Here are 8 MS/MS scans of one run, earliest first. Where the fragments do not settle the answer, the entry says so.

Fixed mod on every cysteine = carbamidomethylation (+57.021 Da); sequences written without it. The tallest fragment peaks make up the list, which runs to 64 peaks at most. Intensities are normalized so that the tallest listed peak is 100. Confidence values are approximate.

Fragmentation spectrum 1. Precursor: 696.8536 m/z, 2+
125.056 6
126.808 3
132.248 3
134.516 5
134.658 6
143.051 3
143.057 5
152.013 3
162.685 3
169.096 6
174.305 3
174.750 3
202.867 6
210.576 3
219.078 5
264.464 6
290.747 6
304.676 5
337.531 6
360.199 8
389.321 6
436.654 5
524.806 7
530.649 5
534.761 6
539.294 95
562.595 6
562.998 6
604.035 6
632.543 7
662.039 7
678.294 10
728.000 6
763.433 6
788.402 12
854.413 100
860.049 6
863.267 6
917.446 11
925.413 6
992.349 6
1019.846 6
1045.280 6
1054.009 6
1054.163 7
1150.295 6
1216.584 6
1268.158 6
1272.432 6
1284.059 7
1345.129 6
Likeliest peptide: LRPGDPPNADNAR
Est. probability: 50%
Could also be: none close
Peak identities:
360.199 → y3 +NAR
854.413 → y8
539.294 → b5

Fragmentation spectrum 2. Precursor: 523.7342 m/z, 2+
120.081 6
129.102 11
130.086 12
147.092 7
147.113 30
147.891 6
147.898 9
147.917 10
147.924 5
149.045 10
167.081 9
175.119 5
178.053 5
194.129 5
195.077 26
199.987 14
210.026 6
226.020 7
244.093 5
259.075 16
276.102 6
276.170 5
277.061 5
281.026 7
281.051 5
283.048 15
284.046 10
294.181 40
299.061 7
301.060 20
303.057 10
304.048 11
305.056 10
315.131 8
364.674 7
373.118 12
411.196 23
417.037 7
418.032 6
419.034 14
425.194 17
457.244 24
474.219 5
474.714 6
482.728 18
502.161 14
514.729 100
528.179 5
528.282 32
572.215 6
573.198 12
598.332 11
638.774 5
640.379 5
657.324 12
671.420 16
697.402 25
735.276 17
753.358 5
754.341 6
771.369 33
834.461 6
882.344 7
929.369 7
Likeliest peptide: QM(+15.99)NEAYFK
Est. probability: 99%
Could also be: none close
Calculated monoisotopic mass: 1045.4539 Da
Share of listed intensity explained: 51%
Bond coverage: 6 of 7
Peak identities:
147.113 → y1 +K
294.181 → y2 +F
457.244 → y3 +Y
528.282 → y4 +A
657.324 → y5 +E
771.369 → y6 +N
276.102 → b2 +QM(+15.99)
129.102 → y1-H2O
130.086 → y1-NH3
276.170 → y2-H2O
753.358 → y6-H2O
754.341 → y6-NH3
259.075 → b2-NH3
373.118 → b3-NH3
502.161 → b4-NH3
572.215 → b5-H2O
573.198 → b5-NH3
735.276 → b6-H2O
882.344 → b7-H2O
514.729 → parent-H2O^2
244.093 → NE internal
315.131 → NEA internal
120.081 → imm(F)

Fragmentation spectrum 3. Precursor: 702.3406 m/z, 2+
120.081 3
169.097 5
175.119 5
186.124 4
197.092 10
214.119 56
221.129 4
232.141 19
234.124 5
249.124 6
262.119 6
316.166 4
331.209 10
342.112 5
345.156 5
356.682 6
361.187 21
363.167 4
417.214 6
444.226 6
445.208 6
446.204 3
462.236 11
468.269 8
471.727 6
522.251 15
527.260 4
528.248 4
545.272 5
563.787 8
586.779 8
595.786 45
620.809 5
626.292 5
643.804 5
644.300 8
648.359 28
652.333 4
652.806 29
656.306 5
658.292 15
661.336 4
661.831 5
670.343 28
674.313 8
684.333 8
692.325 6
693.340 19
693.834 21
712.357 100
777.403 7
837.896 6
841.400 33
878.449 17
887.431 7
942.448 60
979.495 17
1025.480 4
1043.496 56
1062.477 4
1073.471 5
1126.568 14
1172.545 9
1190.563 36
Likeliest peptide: VNFTTEPM(+15.99)HVGR
Est. probability: 99%
Could also be: none close
Calculated monoisotopic mass: 1402.6663 Da
Share of listed intensity explained: 89%
Bond coverage: 10 of 11
Peak identities:
175.119 → y1 +R
232.141 → y2 +G
331.209 → y3 +V
468.269 → y4 +H
712.357 → y6 +PM(+15.99)
356.682 → y6^2
841.400 → y7 +E
942.448 → y8 +T
471.727 → y8^2
1043.496 → y9 +T
522.251 → y9^2
1190.563 → y10 +F
595.786 → y10^2
652.806 → y11^2 +N
214.119 → b2 +VN
361.187 → b3 +F
462.236 → b4 +T
692.325 → b6 +TE
1073.471 → b9 +PM(+15.99)H
1172.545 → b10 +V
586.779 → b10^2
648.359 → y6-CH4SO
777.403 → y7-CH4SO
878.449 → y8-CH4SO
979.495 → y9-CH4SO
1025.480 → y9-H2O
1126.568 → y10-CH4SO
563.787 → y10-CH4SO^2
620.809 → y11-CH4SO^2
643.804 → y11-H2O^2
644.300 → y11-NH3^2
197.092 → b2-NH3
444.226 → b4-H2O
445.208 → b4-NH3
545.272 → b5-H2O
674.313 → b6-H2O
186.124 → a2
670.343 → parent-CH4SO^2
693.340 → parent-H2O^2
693.834 → parent-NH3^2
221.129 → FT-CO internal
234.124 → NF-CO internal
249.124 → FT internal
262.119 → NF internal
345.156 → NFT-H2O internal
363.167 → NFT internal
120.081 → imm(F)

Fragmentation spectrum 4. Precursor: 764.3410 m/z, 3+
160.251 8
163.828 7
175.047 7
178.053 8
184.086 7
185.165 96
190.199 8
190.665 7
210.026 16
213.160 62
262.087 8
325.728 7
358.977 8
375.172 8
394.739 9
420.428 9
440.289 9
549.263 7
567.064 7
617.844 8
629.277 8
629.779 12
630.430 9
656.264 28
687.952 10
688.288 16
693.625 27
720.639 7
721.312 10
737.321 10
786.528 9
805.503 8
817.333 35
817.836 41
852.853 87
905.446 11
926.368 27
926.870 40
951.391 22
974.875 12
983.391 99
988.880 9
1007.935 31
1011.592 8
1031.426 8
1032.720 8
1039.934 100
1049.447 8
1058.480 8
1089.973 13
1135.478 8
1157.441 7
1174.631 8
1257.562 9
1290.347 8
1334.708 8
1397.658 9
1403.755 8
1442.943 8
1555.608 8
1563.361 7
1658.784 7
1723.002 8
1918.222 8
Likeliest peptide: IVINM(+15.99)ACTDCGERNYTTEK
Est. probability: 90%
Could also be: none close
Calculated monoisotopic mass: 2290.0028 Da
Share of listed intensity explained: 67%
Bond coverage: 8 of 18
Peak identities:
549.263 → y9^2
1257.562 → y10 +C
629.277 → y10^2
737.321 → y12^2 +TD
817.333 → y13^2 +C
852.853 → y14^2 +A
926.368 → y15^2 +M(+15.99)
983.391 → y16^2 +N
1039.934 → y17^2 +I
693.625 → y17^3
213.160 → b2 +IV
440.289 → b4 +IN
951.391 → y16-CH4SO^2
974.875 → y16-NH3^2
1007.935 → y17-CH4SO^2
1031.426 → y17-NH3^2
185.165 → a2
262.087 → NM(+15.99) internal
375.172 → INM(+15.99) internal
629.779 → y10^2 M+1
817.836 → y13^2 M+1
926.870 → y15^2 M+1

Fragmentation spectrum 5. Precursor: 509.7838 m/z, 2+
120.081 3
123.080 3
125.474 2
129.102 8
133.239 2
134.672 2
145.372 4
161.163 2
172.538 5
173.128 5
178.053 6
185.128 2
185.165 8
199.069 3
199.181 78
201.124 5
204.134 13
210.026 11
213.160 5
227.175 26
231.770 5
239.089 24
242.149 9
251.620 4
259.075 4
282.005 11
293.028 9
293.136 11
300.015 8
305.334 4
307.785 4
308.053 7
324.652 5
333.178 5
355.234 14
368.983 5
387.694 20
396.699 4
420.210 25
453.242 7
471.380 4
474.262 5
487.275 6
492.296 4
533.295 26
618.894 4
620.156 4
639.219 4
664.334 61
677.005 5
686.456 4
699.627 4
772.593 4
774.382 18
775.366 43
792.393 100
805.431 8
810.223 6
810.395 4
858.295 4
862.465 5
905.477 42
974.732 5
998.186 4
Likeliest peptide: ILQMLSEGK
Est. probability: 99%
Could also be: none close
Calculated monoisotopic mass: 1017.5529 Da
Share of listed intensity explained: 67%
Bond coverage: 7 of 8
Peak identities:
204.134 → y2 +GK
333.178 → y3 +E
420.210 → y4 +S
533.295 → y5 +L
664.334 → y6 +M
792.393 → y7 +Q
396.699 → y7^2
905.477 → y8 +L
453.242 → y8^2
227.175 → b2 +IL
355.234 → b3 +Q
129.102 → y1-H2O
774.382 → y7-H2O
775.366 → y7-NH3
387.694 → y7-H2O^2
199.181 → a2
173.128 → LS-CO internal
201.124 → LS internal
242.149 → LQ internal

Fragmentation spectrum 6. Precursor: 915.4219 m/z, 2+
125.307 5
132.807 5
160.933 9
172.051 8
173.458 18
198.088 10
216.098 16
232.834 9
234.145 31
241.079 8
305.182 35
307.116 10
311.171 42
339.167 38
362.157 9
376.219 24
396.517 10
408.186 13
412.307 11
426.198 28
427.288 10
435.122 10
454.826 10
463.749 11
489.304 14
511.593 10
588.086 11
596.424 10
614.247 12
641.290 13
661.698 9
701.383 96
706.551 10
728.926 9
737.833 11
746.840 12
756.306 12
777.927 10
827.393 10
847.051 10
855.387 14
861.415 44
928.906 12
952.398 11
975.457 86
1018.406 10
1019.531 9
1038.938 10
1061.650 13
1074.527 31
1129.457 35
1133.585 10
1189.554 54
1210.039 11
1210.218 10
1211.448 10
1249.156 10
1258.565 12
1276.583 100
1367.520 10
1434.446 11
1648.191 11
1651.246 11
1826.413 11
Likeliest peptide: (-17.03)-QNISQSDVNCPDLAASK
Est. probability: 99%
Could also be: none close
Calculated monoisotopic mass: 1828.8261 Da
Share of listed intensity explained: 65%
Bond coverage: 12 of 16
Peak identities:
234.145 → y2 +SK
305.182 → y3 +A
376.219 → y4 +A
489.304 → y5 +L
701.383 → y7 +PD
861.415 → y8 +C
975.457 → y9 +N
1074.527 → y10 +V
1189.554 → y11 +D
1276.583 → y12 +S
339.167 → b3 +(-17.03)-QNI
426.198 → b4 +S
641.290 → b6 +QS
855.387 → b8 +DV
1129.457 → b10 +NC
1258.565 → y12-H2O
737.833 → y14-NH3^2
408.186 → b4-H2O
952.398 → b9-NH3
198.088 → a2
311.171 → a3
827.393 → a8
216.098 → SQ internal

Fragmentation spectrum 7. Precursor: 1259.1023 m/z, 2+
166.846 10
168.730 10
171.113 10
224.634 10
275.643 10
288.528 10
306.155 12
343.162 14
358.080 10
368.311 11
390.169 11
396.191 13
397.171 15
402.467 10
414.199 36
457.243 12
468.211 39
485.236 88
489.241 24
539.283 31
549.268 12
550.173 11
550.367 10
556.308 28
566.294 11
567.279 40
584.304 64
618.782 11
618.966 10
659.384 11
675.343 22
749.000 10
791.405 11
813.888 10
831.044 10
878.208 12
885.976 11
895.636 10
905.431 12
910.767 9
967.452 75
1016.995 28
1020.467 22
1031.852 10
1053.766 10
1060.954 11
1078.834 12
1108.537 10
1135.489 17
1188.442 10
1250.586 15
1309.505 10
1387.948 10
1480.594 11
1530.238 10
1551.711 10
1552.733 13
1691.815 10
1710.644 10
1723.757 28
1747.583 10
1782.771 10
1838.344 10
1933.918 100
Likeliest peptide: AVANEVPIGDTTTLDDETSVNEAR
Est. probability: 90%
Could also be: none close
Calculated monoisotopic mass: 2516.1878 Da
Share of listed intensity explained: 59%
Bond coverage: 10 of 23
Peak identities:
489.241 → y4
675.343 → y6 +SV
905.431 → y8 +ET
1020.467 → y9 +D
1135.489 → y10 +D
1551.711 → y14
1723.757 → y16 +GD
1933.918 → y18 +PI
967.452 → y18^2
1016.995 → y19^2 +V
171.113 → b2 +AV
485.236 → b5 +ANE
584.304 → b6 +V
468.211 → b5-NH3
566.294 → b6-H2O
567.279 → b6-NH3
457.243 → a5
556.308 → a6
1250.586 → parent-NH3^2
343.162 → NEV internal
414.199 → VANE internal

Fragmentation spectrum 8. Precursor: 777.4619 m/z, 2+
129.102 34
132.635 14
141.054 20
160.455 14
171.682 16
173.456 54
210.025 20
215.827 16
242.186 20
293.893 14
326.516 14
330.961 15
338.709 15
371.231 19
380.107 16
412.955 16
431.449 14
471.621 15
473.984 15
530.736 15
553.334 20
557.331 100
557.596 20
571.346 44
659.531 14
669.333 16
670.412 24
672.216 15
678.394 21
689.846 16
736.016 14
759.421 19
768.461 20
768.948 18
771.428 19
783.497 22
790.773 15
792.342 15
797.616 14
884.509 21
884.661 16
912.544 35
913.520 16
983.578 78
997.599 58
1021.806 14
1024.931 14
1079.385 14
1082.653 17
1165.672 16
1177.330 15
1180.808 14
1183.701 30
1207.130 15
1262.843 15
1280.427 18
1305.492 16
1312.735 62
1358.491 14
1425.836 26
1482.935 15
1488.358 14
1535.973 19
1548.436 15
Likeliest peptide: KIETVAELLPALEK
Est. probability: 99%
Could also be: none close
Calculated monoisotopic mass: 1552.9076 Da
Share of listed intensity explained: 48%
Bond coverage: 10 of 13
Peak identities:
557.331 → y5
670.412 → y6 +L
783.497 → y7 +L
912.544 → y8 +E
983.578 → y9 +A
1082.653 → y10 +V
1183.701 → y11 +T
1312.735 → y12 +E
1425.836 → y13 +I
242.186 → b2 +KI
371.231 → b3 +E
571.346 → b5 +TV
771.428 → b7 +AE
884.509 → b8 +L
997.599 → b9 +L
1165.672 → b11 +PA
129.102 → y1-H2O
553.334 → b5-H2O
768.461 → parent-H2O^2
768.948 → parent-NH3^2

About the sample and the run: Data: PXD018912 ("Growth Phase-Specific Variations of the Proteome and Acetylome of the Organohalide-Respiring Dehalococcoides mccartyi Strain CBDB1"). The sample was obtained from Dehalococcoides mccartyi CBDB1. Urea lysis with freeze/thaw and sonication, DTT/IAA, trypsin digestion, C18 desalting; acetyl-lysine peptides enriched with PTMScan antibody beads; nanoLC C18 100 min gradient, Orbitrap Fusion or Q Exactive HF, HCD data-dependent acquisition. Recorded for this sample: strain: CBDB1; material: cells; medium: carbonate-buffered synthetic medium with acetate, hydrogen and 1,2,3-trichlorobenzene. Proteins were proteolysed with trypsin.